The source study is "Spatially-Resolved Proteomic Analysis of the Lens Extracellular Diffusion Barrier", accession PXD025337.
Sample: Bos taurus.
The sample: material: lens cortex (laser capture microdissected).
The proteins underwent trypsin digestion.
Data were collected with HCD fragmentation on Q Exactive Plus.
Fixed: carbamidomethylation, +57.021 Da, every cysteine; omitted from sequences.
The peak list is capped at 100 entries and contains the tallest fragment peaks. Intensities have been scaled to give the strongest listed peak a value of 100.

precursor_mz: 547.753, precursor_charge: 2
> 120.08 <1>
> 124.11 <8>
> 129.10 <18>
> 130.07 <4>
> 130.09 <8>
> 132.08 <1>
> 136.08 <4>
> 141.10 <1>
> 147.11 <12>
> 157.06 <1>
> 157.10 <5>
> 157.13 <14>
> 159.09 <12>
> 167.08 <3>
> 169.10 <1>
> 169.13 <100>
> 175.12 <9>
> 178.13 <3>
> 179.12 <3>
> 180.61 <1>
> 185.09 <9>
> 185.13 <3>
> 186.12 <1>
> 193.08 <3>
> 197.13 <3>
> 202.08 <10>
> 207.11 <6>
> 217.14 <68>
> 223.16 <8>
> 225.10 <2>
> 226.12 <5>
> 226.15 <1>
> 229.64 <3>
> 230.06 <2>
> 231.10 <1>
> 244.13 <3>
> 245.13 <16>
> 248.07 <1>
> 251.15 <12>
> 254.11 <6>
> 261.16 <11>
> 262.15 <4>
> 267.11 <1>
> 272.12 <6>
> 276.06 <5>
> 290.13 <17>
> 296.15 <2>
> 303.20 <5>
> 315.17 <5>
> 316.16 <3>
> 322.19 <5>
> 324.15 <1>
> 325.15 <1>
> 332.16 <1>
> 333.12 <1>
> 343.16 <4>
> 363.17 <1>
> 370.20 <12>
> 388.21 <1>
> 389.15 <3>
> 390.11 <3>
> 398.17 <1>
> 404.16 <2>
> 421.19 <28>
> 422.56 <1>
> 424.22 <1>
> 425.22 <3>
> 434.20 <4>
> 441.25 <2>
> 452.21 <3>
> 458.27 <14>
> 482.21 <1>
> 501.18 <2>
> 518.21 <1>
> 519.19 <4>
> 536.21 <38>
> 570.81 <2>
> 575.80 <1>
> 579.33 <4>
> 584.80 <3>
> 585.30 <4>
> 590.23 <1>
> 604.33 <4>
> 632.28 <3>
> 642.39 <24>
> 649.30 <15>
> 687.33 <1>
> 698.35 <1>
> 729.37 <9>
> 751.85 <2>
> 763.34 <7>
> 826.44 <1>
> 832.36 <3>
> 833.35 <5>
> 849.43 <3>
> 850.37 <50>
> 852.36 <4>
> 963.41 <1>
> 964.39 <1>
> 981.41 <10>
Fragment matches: [(147.11, "y1"), (261.16, "y2"), (421.19, "y3"), (536.21, "y4"), (649.30, "y5"), (763.34, "y6"), (850.37, "y7"), (981.41, "y8"), (245.13, "b2"), (332.16, "b3"), (129.10, "y1-H2O"), (130.09, "y1-NH3"), (244.13, "y2-NH3"), (404.16, "y3-NH3"), (518.21, "y4-H2O"), (519.19, "y4-NH3"), (832.36, "y7-H2O"), (833.35, "y7-NH3"), (963.41, "y8-H2O"), (964.39, "y8-NH3"), (482.21, "y8-H2O++"), (217.14, "a2"), (315.17, "int SNL"), (333.12, "int MSN"), (343.16, "int NLD"), (389.15, "int LDC"), (390.11, "int DCN")]
Peptide matches:
* LMSNLDCNK, probability 99%
Modified residues: only the fixed ones
Matched intensity: 44%
Bonds covered: 8 of 8
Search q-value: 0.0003
Taxon: Bos taurus
Residues the ladder does not order: none